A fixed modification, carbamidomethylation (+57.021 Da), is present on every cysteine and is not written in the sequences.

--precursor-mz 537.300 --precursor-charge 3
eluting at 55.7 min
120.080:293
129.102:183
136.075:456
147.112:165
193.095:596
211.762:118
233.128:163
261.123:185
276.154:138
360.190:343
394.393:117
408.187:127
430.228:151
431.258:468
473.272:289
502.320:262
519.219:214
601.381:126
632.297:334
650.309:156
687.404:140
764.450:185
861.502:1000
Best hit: GYTSQIVPYVLLEK, 99%
Matched intensity: 85%
Bond coverage: 6 of 13
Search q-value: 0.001
Order taken from the database: G1-I6, Y9-V10
Matched peaks:
- 861.502: y7
- 193.095: a2
- 431.258: y7 2+
- 136.075: immonium Y
- 360.190: internal VPY
- 632.297: b6-H2O
- 473.272: internal IVPY
- 502.320: y4
- 519.219: b5-H2O
- 261.123: internal PY
- 764.450: y6
- 129.102: y1-H2O
- 147.112: y1
- 233.128: internal PY-CO
- 650.309: b6
- 430.228: internal TSQI
- 276.154: y2

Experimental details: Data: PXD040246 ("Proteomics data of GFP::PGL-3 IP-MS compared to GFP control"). Sample origin: Caenorhabditis elegans. Experimental condition: material: embryos; treatment: heat stress (26 °C); extract: GFP-Trap immunoprecipitation. The proteins underwent trypsin digestion. Note that the data were acquired on Orbitrap Exploris 480 with HCD fragmentation.